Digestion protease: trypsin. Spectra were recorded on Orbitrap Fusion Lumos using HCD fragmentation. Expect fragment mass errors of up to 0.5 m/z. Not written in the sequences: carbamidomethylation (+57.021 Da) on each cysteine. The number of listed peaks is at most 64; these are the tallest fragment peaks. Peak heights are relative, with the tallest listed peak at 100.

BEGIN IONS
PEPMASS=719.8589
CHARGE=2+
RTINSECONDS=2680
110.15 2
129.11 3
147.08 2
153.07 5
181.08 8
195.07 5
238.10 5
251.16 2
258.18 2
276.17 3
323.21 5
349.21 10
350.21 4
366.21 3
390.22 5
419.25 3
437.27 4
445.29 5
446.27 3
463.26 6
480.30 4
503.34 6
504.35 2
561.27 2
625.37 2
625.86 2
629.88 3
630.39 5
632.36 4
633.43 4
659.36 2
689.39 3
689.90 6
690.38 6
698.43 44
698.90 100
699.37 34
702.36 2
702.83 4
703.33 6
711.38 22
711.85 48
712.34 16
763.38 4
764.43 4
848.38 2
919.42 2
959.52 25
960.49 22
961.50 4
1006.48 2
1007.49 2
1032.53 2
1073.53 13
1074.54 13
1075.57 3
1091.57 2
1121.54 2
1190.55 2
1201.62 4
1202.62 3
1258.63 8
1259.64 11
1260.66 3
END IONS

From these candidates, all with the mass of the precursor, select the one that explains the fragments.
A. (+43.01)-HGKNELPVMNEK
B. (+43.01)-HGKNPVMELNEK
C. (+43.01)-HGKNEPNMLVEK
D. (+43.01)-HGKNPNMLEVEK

B; (+43.01)-HGKNPVMELNEK. Matched b and y ions by option: 12 for A, 15 for B, 11 for C and 12 for D.

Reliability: highly likely, 85%
Identified fragments: 110.15 = immonium H, 129.11 = y1-H2O, 147.08 = y1, 153.07 = a1, 181.08 = b1, 238.10 = b2, 258.18 = y2-H2O, 276.17 = y2, 349.21 = b3-NH3, 366.21 = b3, 390.22 = y3, 463.26 = b4-NH3, 503.34 = y4, 504.35 = y4 M+1, 629.88 = y11++, 632.36 = y5, 659.36 = b6-NH3, 763.38 = y6, 919.42 = b8-NH3, 959.52 = y8, 1032.53 = b9-NH3, 1073.53 = y9, 1201.62 = y10, 1202.62 = y10 M+1, 1258.63 = y11